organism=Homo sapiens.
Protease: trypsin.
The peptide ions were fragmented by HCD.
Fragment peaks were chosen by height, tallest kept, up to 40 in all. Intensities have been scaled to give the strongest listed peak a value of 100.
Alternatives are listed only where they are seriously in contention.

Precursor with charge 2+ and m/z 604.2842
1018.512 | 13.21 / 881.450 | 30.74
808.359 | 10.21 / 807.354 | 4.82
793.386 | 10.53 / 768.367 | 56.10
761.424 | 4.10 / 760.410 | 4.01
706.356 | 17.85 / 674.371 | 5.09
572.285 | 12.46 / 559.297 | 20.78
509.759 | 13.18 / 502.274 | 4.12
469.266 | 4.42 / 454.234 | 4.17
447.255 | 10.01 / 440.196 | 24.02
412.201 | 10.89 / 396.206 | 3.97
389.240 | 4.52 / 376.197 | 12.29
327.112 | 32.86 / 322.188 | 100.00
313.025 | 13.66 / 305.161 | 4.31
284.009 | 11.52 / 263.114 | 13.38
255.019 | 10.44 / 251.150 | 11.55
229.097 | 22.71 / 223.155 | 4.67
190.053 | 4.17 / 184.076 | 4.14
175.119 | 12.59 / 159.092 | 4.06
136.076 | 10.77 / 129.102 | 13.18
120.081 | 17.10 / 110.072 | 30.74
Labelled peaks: 175.119 (y1 +R), 322.188 (y2 +F), 768.367 (y6), 881.450 (y7 +L), 1018.512 (y8 +H), 509.759 (y8++), 190.053 (b1 +[+42.0106]-M[+15.9949]), 327.112 (b2 +H), 440.196 (b3 +L), 305.161 (y2-NH3), 263.114 (b2-CH4SO), 376.197 (b3-CH4SO), 412.201 (a3), 572.285 (parent-CH4SO++), 223.155 (internal HL-CO), 251.150 (internal HL), 110.072 (immonium H), 120.081 (immonium F), 136.076 (immonium Y)
First choice: [+42.0106]-M[+15.9949]HLYPADFR (0.98)
Mods: acetylation on the N-terminus and oxidation on M1
Chemical formula: C55H78N14O15S
Mass error: +3.9 ppm
Intensity explained: 69%
Bonds covered: 5 of 8
Source protein: Zinc finger protein 511 (ZNF511, Q8NB15)
Protein's organism: Homo sapiens